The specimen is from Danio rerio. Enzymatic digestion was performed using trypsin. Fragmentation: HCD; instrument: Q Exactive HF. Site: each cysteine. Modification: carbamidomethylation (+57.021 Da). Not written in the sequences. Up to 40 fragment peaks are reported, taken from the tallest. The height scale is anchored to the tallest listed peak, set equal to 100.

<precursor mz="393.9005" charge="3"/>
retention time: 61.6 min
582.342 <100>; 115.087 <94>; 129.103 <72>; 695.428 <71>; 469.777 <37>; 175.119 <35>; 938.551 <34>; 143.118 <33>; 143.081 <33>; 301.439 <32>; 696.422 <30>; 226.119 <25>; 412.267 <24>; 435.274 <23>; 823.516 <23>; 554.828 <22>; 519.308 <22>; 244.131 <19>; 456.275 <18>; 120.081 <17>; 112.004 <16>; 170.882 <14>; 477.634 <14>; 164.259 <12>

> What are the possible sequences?
AAVDKLFFIR (prob. 99%)

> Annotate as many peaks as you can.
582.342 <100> y4; 115.087 <94> a2; 129.103 <72> none; 695.428 <71> y5; 469.777 <37> y7++; 175.119 <35> y1; 938.551 <34> y7; 143.118 <33> none; 143.081 <33> b2; 301.439 <32> none; 696.422 <30> none; 226.119 <25> none; 412.267 <24> y6++; 435.274 <23> y3; 823.516 <23> y6; 554.828 <22> y9++; 519.308 <22> y8++; 244.131 <19> int(DK); 456.275 <18> none; 120.081 <17> imm(F); 112.004 <16> none; 170.882 <14> none; 477.634 <14> none; 164.259 <12> none

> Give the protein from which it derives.
ATP-binding cassette sub-family D member 3 (abcd3a, A0A8M9PXC6), residues 56 to 65.

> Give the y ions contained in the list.
y1, y3, y4, y5, y6, y7, y8 and y9.

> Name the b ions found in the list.
b2.

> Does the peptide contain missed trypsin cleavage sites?
1 (after K5).